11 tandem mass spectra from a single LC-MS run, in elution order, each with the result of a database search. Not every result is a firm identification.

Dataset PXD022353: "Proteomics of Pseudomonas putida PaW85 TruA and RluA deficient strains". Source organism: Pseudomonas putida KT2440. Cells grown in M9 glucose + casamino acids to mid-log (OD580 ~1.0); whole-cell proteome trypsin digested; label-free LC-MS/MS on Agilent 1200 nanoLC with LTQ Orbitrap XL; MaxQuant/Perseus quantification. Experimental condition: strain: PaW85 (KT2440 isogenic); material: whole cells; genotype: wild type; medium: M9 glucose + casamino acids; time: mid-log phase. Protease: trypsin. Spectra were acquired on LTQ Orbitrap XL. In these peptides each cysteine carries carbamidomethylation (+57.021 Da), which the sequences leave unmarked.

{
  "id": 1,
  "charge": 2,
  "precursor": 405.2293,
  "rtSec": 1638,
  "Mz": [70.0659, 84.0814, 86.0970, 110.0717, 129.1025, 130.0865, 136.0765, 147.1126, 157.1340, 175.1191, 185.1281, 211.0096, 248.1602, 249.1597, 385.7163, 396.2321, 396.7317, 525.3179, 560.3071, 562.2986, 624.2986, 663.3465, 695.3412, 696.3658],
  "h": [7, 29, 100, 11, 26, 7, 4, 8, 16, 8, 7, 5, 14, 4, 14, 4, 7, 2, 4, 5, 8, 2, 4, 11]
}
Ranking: {"KTANFTK": "85%", "none of these": "15%"}
Source protein: Transporter substrate-binding domain-containing protein (E6B08_28875, A0A4D6XI20); Order not fixed by the main ion series: K1-F5
Fragment annotation: y1 = 147.1126 | y2 = 248.1602 | b5 = 562.2986 | b6 = 663.3465 | y1-H2O = 129.1025 | y1-NH3 = 130.0865 | imm K-NH3 = 84.0814

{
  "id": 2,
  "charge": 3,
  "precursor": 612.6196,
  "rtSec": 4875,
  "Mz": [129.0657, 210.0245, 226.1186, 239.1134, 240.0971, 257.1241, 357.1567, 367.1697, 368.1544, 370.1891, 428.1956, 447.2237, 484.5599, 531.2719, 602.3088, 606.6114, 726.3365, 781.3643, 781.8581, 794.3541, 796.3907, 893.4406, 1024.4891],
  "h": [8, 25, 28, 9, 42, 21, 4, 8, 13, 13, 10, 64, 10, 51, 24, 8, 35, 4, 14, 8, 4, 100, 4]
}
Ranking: {"QQQPQMAMPGHAPMQR": "99%"}
Source protein: Tim44-like domain-containing protein (PP_5353, Q88C30); Order not fixed by the main ion series: P4-A7, P13-R16
Fragment annotation: y4 = 531.2719 | y5 = 602.3088 | y6(2+) = 370.1891 | y7 = 796.3907 | y8 = 893.4406 | y8(2+) = 447.2237 | y9 = 1024.4891 | y13(2+) = 726.3365 | y13(3+) = 484.5599 | b2 = 257.1241 | y14-NH3(2+) = 781.8581 | b2-H2O = 239.1134 | b2-NH3 = 240.0971 | b3-H2O = 367.1697 | b3-NH3 = 368.1544 | b7-H2O = 794.3541 | p-H2O(3+) = 606.6114 | QP internal = 226.1186 | PQM internal = 357.1567 | PQMA internal = 428.1956

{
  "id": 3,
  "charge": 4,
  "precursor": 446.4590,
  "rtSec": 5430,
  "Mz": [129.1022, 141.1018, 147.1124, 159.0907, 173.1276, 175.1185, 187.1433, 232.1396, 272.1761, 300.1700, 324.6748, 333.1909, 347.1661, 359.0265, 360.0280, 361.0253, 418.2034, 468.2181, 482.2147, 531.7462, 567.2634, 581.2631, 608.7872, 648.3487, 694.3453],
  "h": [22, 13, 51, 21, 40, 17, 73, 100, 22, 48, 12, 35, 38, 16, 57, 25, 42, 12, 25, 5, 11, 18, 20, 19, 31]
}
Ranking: {"TLWQHCHVATMADGR": "99%"}
Source protein: Imidazolonepropionase (hutI, Q88CZ9); Order not fixed by the main ion series: T1-H7, T10-M11
Fragment annotation: y1 = 175.1185 | y2 = 232.1396 | y3 = 347.1661 | y4 = 418.2034 | b7(2+) = 482.2147 | b8(2+) = 531.7462 | b9(2+) = 567.2634 | b10-H2O(2+) = 608.7872 | a2 = 187.1433 | LW-CO internal = 272.1761 | LW internal = 300.1700 | imm W = 159.0907

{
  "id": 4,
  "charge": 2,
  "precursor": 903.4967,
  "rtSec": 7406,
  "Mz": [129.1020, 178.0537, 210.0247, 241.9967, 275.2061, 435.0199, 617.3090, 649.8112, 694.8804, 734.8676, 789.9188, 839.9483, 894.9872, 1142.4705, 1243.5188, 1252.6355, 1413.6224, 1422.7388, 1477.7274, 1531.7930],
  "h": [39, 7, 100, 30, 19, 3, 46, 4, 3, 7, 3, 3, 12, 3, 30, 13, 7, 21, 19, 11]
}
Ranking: {"KVGVGLGTNYEQWVKK": "90%"}
Source protein: Periplasmic cystine-binding protein (fliY, Q88RA6); Order not fixed by the main ion series: K1-V2, G3-V4, G5-L6, G7-V14
Fragment annotation: y2 = 275.2061 | y10 = 1252.6355 | y12 = 1422.7388 | y14(2+) = 789.9188 | b14 = 1531.7930 | y1-H2O = 129.1020 | p-NH3(2+) = 894.9872

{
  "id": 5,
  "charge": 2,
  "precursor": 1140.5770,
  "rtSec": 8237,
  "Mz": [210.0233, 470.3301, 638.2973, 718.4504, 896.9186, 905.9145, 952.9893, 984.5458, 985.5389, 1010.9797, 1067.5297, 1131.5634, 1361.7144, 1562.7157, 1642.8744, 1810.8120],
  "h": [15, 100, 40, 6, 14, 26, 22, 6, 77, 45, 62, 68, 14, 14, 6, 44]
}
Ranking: {"HRQTDETELSVHETFPLLK": "45%", "HRQTDETELSVHETFPLIK": "45%"}
Fragment annotation for the first candidate: y4 = 470.3301 | y6 = 718.4504 | y8 = 984.5458 | y14 = 1642.8744 | b5 = 638.2973 | b13 = 1562.7157 | b15 = 1810.8120 | b15(2+) = 905.9145 | b17(2+) = 1010.9797 | b18(2+) = 1067.5297 | b15-H2O(2+) = 896.9186 | p-H2O(2+) = 1131.5634

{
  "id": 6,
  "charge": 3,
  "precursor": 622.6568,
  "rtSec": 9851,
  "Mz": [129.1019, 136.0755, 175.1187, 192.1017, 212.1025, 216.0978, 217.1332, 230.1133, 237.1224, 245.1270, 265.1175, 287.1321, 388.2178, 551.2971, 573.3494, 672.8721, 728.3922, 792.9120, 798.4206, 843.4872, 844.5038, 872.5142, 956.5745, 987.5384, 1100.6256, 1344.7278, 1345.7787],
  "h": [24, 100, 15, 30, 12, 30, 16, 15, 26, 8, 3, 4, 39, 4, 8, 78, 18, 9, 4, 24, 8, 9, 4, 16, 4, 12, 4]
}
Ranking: {"YTQEPFLDNGKLVWR": "99%"}
Source protein: Phosphogluconate dehydratase (edd, Q88P43); Order not fixed by the main ion series: Y1-T2, Q3-E4, P5-F6, N9-K11, L12-W14
Fragment annotation: y1 = 175.1187 | y4 = 573.3494 | y7 = 872.5142 | y8 = 987.5384 | y9 = 1100.6256 | y11 = 1344.7278 | y11(2+) = 672.8721 | b2 = 265.1175 | y12-H2O(2+) = 728.3922 | y13-NH3(2+) = 792.9120 | a2 = 237.1224 | TQ-H2O internal = 212.1025 | PF-CO internal = 217.1332 | TQ internal = 230.1133 | PF internal = 245.1270 | imm Y = 136.0755

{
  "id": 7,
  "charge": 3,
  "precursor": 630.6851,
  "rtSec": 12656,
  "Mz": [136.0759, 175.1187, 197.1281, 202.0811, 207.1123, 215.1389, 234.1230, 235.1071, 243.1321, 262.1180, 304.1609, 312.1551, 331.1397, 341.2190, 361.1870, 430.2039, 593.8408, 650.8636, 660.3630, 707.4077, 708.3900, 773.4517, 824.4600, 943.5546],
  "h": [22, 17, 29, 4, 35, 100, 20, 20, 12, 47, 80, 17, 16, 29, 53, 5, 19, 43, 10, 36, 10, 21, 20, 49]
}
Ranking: {"ELSFLNSGVGILLKDER": "99%"}
Order not fixed by the main ion series: E1-L2, S3-F4, S7-V9, G10-I11, L13-D15
Fragment annotation: y1 = 175.1187 | y2 = 304.1609 | y5 = 660.3630 | y6 = 773.4517 | y8 = 943.5546 | y11(2+) = 593.8408 | y12(2+) = 650.8636 | y13(2+) = 707.4077 | y15(2+) = 824.4600 | b2 = 243.1321 | b3-H2O = 312.1551 | a2 = 215.1389 | NS internal = 202.0811 | SF-CO internal = 207.1123 | SF internal = 235.1071

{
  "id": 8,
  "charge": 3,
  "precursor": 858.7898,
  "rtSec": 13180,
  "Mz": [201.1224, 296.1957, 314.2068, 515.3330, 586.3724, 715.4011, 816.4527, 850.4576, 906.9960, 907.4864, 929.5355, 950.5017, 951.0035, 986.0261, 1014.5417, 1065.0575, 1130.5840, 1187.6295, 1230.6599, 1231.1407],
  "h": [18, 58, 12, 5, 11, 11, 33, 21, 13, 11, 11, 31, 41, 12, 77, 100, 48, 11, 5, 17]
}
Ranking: {"ISLMTGASLGNDLDKQLTEAGVLAR at M+1": "90%"}
Order not fixed by the main ion series: G10-Q16, G21-R25
Fragment annotation: y5 = 515.3330 | y6 = 586.3724 | y7 = 715.4011 | y8 = 816.4527 | y9 = 929.5355 | y16(2+) = 850.4576 | y17(2+) = 906.9960 | y18(2+) = 950.5017 | y19(2+) = 986.0261 | y20(2+) = 1014.5417 | y21(2+) = 1065.0575 | y22(2+) = 1130.5840 | y24(2+) = 1230.6599 | b2 = 201.1224 | b3 = 314.2068 | b3-H2O = 296.1957 | y18(2+) 13C = 951.0035

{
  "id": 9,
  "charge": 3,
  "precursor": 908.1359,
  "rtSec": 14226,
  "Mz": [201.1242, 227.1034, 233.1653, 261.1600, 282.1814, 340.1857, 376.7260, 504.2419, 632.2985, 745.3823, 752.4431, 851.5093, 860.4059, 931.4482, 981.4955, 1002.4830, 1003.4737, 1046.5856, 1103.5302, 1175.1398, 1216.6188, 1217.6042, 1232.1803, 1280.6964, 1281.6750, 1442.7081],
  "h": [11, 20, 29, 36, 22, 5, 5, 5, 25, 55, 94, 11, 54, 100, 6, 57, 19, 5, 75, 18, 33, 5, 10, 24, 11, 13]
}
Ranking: {"LSVFDSILKYNPELTAADLQDVDR": "90%"}
Source protein: Lysine--tRNA ligase (lysS, Q88MS3); Order not fixed by the main ion series: L1-S2, V3-N11, P12-E13, D21-R24
Fragment annotation: y4 = 504.2419 | y5 = 632.2985 | y6 = 745.3823 | y7 = 860.4059 | y8 = 931.4482 | y9 = 1002.4830 | y10 = 1103.5302 | y11 = 1216.6188 | y13 = 1442.7081 | b2 = 201.1242 | b11 = 1280.6964 | b3-H2O = 282.1814 | PE internal = 227.1034 | PEL internal = 340.1857

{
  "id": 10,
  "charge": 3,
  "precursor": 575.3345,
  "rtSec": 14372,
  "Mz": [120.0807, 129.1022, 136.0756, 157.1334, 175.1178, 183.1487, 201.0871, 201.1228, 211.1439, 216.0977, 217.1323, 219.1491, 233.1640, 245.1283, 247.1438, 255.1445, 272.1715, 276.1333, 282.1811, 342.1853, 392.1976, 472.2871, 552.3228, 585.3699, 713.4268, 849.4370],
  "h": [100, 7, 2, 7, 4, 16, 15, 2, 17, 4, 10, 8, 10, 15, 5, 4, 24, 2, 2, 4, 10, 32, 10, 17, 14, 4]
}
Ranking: {"LAPLPLMFQQISIPR": "90%"}
Source protein: Uncharacterized protein YhjG (yhjG, Q88DG8); Order not fixed by the main ion series: L1-P3, L4-Q9, S12-I13
Fragment annotation: y1 = 175.1178 | y2 = 272.1715 | y4 = 472.2871 | y5 = 585.3699 | y6 = 713.4268 | b3 = 282.1811 | y2-NH3 = 255.1445 | a2 = 157.1334 | PL-CO internal = 183.1487 | IS internal = 201.1228 | PL internal = 211.1439 | FQ internal = 276.1333 | PLM internal = 342.1853 | LMF internal = 392.1976 | PLPLM internal = 552.3228 | imm F = 120.0807

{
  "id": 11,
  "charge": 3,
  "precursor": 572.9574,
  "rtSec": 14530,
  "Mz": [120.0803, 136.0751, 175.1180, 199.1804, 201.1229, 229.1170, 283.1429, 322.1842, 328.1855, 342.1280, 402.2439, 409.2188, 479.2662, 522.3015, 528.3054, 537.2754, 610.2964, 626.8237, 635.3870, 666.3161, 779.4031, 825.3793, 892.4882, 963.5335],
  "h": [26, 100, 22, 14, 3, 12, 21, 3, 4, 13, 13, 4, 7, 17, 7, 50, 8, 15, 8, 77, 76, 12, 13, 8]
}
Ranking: {"FYSDLQALLESQFR": "99%"}
Source protein: Exodeoxyribonuclease III / apurinic/apyrimidinic endodeoxyribonuclease VI (xthA, Q88IV9); Order not fixed by the main ion series: F1-Q6, S11-Q12
Fragment annotation: y1 = 175.1180 | y2 = 322.1842 | y4 = 537.2754 | y5 = 666.3161 | y6 = 779.4031 | y7 = 892.4882 | y8 = 963.5335 | b7 = 825.3793 | a2 = 283.1429 | DL-CO internal = 201.1229 | DL internal = 229.1170 | imm F = 120.0803 | imm Y = 136.0751